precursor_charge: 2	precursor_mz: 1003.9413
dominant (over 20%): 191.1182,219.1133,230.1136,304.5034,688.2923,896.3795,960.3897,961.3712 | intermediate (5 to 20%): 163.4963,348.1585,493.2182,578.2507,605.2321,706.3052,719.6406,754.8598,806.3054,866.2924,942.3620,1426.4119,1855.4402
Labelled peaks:
605.2321,y6+
806.3054,y9+
960.3897,y11+
219.1133,b2+
348.1585,b3+
578.2507,b5+
706.3052,b6+
942.3620,y11-H2O+
688.2923,b6-H2O+
191.1182,a2+
230.1136,internal TQ
493.2182,internal PGGGSH
Assignment: AFEETQIDIPGGGSHGGSTM(ox)
Conf.: probable, 90%
Theoretical neutral mass: 2005.8687 Da; Mass error: -0.3 ppm; Matched intensity: 60%; Backbone bonds with an ion: 7 of 19; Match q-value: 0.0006; Source protein: Plectin (PLEC, Q15149); Location: 3703-3722; Observed mass: 2005.868 Da; Specificity: one end was not made by the enzyme; Order taken from the database: A1-F2, E4-T5, I7-I9, P10-G11, G12-S14, H15-M20

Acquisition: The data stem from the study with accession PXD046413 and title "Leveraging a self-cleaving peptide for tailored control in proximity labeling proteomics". Biological source: Homo sapiens. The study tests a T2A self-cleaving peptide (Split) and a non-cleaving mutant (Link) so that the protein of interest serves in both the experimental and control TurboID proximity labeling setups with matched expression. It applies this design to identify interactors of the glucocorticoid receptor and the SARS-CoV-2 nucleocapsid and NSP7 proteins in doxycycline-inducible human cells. Conditions of this sample: material: cells; extract: streptavidin pull-down of biotinylated proteins. The peptides result from digestion with trypsin. Which instrument? Q Exactive HF. Note that fragments of known charge are reported as if singly charged.